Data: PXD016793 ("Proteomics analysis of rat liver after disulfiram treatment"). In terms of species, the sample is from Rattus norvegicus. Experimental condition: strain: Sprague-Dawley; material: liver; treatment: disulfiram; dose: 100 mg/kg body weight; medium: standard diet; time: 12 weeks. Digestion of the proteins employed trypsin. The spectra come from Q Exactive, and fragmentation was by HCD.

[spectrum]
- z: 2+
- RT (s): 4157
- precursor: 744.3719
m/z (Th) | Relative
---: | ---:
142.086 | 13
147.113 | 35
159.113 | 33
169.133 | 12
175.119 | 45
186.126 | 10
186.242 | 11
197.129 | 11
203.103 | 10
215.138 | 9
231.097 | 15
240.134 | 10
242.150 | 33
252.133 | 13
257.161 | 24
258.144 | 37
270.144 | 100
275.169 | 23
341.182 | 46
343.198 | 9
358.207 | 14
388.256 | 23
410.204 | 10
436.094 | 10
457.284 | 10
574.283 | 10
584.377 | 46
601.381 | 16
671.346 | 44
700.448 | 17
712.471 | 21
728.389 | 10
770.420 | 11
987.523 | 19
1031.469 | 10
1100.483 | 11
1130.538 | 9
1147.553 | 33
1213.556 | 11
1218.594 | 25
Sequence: (fo)-LQAC(cam)C(cam)DKPVLQK
Confidence in the match: fairly high, 90%
Modifications: formylation on the N-terminus, carbamidomethylation on C4 and carbamidomethylation on C5
Molecular formula: C62H106N18O20S2
Theoretical neutral mass: 1486.7272 Da
Precursor error: +1.4 ppm
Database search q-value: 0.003
Source protein: Albumin (Alb, P02770)
Residues: 299-310
Observed mass: 1486.729 Da
Matched peaks: 142.086: b1+, 147.113: y1+, 169.133: int PV-CO, 197.129: int PV, 242.150: a2+, 252.133: b2-H2O+, 257.161: y2-H2O+, 258.144: y2-NH3+, 270.144: b2+, 275.169: y2+, 341.182: b3+, 388.256: y3+, 436.094: int C(cam)C(cam)D, 574.283: y9++, 584.377: y5+, 712.471: y6+, 987.523: y8+, 1100.483: b9+, 1130.538: y9-NH3+, 1147.553: y9+, 1213.556: b10+, 1218.594: y10+